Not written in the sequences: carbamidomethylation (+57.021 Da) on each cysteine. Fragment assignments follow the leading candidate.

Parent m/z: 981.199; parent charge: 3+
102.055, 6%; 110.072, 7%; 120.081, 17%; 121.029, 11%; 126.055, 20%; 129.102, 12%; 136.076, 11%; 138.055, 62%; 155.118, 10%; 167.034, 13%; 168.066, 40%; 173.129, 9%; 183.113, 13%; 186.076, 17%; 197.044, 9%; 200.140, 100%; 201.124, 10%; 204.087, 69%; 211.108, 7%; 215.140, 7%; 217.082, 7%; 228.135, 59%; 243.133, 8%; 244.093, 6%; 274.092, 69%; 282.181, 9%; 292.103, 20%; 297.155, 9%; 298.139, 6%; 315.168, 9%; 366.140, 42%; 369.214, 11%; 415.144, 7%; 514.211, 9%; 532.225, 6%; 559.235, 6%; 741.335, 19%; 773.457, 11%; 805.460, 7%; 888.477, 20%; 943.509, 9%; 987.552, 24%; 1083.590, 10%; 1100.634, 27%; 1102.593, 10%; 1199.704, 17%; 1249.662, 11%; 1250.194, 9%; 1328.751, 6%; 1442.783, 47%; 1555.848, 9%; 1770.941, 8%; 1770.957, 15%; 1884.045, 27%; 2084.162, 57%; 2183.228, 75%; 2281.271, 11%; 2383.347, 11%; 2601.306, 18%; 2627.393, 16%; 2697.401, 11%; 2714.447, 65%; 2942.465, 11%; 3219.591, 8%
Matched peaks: y7 = 773.457, y8 = 888.477, y9 = 987.552, y10 = 1100.634, y11 = 1199.704, y12 = 1328.751, y13 = 1442.783, y14 = 1555.848, y16 = 1770.957, y17 = 1884.045, y19 = 2084.162, y20 = 2183.228, y22 = 2383.347, y24 = 2627.393, y25 = 2714.447, b2 = 228.135, b3 = 315.168, b5 = 559.235, y1-18 = 129.102, y10-17 = 1083.590, y25-17 = 2697.401, b2-17 = 211.108, b3-18 = 297.155, b3-17 = 298.139, b7-18 = 741.335, a2 = 200.140, LS-28 internal = 173.129, LS-18 internal = 183.113, LS internal = 201.124, TI internal = 215.140, SE internal = 217.082, LE internal = 243.133, NE internal = 244.093, imm. E = 102.055
Peptide call: NLSEDTVVSILNTINEVIVDNLEAAKK
P(correct): 0.99
PTMs: none | Elemental formula: C127H217N33O46 | Monoisotopic mass: 2940.5655 Da | Backbone bonds with an ion: 15 of 26 | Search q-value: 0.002 | Observed mass: 2940.575 Da | Order not shown by the fragments: N1-L2, E4-D5, T6-V7, S9-I10, N12-T13, N21-K27

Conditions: The origin of the sample is Gallus gallus. Recorded for this sample: material: mitotic chromosome scaffold; silac mix: SMC2 on versus SMC2 off. The sample was digested using trypsin. Acquired on LTQ Orbitrap Velos.